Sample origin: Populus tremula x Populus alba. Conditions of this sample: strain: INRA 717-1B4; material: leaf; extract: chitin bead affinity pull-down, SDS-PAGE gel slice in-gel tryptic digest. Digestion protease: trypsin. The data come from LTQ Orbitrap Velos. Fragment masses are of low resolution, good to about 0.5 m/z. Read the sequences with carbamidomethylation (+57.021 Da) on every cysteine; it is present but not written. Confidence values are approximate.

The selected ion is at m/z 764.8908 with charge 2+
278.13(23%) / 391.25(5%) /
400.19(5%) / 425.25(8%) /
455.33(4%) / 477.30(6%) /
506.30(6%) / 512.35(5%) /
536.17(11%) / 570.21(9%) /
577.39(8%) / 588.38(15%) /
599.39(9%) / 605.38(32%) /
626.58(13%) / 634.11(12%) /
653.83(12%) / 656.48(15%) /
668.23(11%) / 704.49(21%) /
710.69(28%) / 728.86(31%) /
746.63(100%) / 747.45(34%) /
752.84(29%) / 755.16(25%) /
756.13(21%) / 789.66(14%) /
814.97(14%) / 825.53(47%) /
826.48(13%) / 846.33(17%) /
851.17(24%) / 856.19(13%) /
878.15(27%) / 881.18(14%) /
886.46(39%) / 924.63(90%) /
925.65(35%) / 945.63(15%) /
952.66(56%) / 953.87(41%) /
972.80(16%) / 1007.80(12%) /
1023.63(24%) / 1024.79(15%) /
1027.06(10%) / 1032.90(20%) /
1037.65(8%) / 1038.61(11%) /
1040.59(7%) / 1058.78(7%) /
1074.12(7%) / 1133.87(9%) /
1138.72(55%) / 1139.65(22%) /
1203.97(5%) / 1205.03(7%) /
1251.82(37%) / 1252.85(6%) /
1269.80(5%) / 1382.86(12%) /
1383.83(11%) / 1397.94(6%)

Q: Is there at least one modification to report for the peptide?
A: No, nothing to report.

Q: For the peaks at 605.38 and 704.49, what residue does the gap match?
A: The observed gap, 99.11, agrees with the residue mass of valine (V), 99.07.

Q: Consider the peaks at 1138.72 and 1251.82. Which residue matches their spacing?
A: Gap: 113.10 | Match: leucine or isoleucine (L/I) | Residue mass: 113.08

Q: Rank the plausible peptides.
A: YNIDVVCEYIIK, 0.99

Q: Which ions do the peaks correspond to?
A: 825.53 = y6+; 924.63 = y7+; 1023.63 = y8+; 512.35 = y8++; 1138.72 = y9+; 1251.82 = y10+; 626.58 = y10++; 278.13 = b2+; 391.25 = b3+; 506.30 = b4+; 605.38 = b5+; 704.49 = b6+; 1269.80 = b10+; 1382.86 = b11+; 588.38 = b5-NH3+; 577.39 = a5+; 826.48 = y6+ 13C; 925.65 = y7+ 13C; 1024.79 = y8+ 13C; 1139.65 = y9+ 13C; 1252.85 = y10+ 13C; 1383.83 = b11+ 13C

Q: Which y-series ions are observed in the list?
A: y6, y7, y8, y9 and y10.

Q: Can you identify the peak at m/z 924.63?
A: For m/z 924.63, the assignment is y7+: the last 7 residues (VCEYIIK), charge 1+.

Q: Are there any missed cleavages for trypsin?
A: There are none.

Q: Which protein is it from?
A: protein-synthesizing GTPase (POPTR_003G104900, B9H043, Populus trichocarpa), residues 221 to 232 (not unique: other genes encoding it, 2).